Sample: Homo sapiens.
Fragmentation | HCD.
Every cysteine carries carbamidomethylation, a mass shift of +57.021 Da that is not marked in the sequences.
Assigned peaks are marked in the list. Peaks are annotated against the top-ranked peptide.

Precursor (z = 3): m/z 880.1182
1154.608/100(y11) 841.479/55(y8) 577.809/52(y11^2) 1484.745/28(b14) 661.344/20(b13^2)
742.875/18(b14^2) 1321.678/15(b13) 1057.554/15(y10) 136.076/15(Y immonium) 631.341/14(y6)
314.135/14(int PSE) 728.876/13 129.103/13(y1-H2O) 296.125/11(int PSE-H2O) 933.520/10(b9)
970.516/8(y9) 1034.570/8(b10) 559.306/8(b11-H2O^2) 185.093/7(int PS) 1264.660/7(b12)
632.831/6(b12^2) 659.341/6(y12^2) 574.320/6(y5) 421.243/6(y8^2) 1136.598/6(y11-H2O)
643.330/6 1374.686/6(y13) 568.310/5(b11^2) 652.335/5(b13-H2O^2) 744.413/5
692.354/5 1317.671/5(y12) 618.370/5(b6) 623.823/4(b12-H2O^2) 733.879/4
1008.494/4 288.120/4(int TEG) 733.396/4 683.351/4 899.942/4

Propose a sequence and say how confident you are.
AAKPHLSEVTTEGYPSEPLGGLEQK
Reliability: high, 99%

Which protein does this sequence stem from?
Protein FAM234B (FAM234B, A2RU67), residues 69 to 93.

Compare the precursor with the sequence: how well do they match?
The expected m/z is 880.1168, making the error +1.6 ppm.

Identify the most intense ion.
m/z 1154.608 is assigned as y11, that is, the last 11 residues (PSEPLGGLEQK), charge 1+.